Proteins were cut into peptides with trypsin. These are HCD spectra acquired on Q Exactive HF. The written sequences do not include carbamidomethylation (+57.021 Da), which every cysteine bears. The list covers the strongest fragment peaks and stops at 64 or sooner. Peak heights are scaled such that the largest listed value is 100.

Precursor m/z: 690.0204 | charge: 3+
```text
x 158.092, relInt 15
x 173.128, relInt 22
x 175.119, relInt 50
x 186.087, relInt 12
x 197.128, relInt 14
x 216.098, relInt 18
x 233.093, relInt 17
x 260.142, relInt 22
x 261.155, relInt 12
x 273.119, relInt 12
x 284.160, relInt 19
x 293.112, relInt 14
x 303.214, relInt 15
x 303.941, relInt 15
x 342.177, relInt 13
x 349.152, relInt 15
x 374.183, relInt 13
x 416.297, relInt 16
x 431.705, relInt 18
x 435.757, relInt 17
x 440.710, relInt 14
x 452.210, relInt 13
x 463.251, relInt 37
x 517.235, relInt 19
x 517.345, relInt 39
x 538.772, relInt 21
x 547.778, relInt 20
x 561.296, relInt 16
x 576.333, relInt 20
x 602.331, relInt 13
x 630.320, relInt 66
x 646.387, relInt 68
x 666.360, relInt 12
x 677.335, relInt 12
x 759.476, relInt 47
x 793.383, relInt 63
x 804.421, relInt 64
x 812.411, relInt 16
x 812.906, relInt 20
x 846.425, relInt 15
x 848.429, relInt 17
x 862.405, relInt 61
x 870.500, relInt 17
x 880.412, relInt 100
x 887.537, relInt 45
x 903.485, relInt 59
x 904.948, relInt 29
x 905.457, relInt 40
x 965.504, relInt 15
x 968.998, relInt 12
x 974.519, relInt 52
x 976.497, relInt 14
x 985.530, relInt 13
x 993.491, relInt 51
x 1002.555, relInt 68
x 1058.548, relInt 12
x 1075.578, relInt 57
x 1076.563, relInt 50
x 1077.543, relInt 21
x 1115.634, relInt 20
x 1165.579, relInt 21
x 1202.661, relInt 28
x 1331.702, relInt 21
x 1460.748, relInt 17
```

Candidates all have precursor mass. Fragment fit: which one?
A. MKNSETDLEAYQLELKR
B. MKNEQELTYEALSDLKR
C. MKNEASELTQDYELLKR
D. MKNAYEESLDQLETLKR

The answer is D.

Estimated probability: 99%
Peak identities: 175.119 [y1]; 303.214 [y2]; 416.297 [y3]; 517.345 [y4]; 646.387 [y5]; 759.476 [y6]; 887.537 [y7]; 1002.555 [y8]; 1115.634 [y9]; 1202.661 [y10]; 1331.702 [y11]; 666.360 [y11²⁺]; 1460.748 [y12]; 812.411 [y13²⁺]; 904.948 [y15²⁺]; 968.998 [y16²⁺]; 260.142 [b2]; 374.183 [b3]; 158.092 [y1-NH3]; 870.500 [y7-NH3]; 435.757 [y7-NH3²⁺]; 985.530 [y8-NH3]; 349.152 [int. NAY]; 812.906 [y13²⁺ isotope]; 905.457 [y15²⁺ isotope]